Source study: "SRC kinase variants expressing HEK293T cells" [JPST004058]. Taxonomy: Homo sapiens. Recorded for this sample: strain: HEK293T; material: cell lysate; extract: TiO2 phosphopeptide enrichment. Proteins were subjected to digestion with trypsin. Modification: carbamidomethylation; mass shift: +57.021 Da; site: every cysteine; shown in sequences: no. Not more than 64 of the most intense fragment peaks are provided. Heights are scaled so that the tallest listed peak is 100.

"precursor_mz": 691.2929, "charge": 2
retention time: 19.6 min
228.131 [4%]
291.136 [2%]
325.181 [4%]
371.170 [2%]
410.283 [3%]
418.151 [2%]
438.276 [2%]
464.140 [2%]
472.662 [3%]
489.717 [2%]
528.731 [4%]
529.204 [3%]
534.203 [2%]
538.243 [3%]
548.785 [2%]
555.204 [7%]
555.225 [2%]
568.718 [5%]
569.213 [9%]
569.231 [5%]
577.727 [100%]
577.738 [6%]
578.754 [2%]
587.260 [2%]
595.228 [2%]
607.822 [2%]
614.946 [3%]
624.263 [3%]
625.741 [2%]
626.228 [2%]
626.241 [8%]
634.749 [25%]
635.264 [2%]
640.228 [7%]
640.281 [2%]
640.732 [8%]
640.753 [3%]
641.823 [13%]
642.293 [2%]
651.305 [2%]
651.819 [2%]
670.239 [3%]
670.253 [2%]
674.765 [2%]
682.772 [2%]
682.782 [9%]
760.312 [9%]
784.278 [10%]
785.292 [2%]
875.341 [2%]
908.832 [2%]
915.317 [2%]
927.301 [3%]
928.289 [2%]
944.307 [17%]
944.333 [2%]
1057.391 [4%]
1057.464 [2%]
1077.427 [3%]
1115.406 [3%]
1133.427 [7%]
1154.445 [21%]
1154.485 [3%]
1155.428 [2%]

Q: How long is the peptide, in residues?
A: 10 residues.

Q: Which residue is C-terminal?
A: Arginine, R.

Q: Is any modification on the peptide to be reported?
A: Yes, the peptide bears phosphorylation on Y9.

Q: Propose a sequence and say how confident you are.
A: INPICNDHY(+79.97)R
How sure: 0.99
Could also be: none

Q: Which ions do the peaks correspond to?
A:
| m/z | ion |
|---|---|
| 228.131 | b2 |
| 325.181 | b3 |
| 418.151 | y2 |
| 438.276 | b4 |
| 464.140 | y6-NH3^2+ |
| 472.662 | y6^2+ |
| 529.204 | y7^2+ |
| 555.204 | y3 |
| 568.718 | y8-H2O^2+ |
| 569.213 | y8-NH3^2+ |
| 577.727 | y8^2+ |
| 595.228 | b9-H2O^2+ |
| 625.741 | y9-H2O^2+ |
| 626.228 | y9-NH3^2+ |
| 634.749 | y9^2+ |
| 642.293 | precursor-H3PO4^2+ |
| 670.239 | y4 |
| 682.772 | precursor-NH3^2+ |
| 784.278 | y5 |
| 944.307 | y6 |
| 1057.391 | y7 |
| 1154.445 | y8 |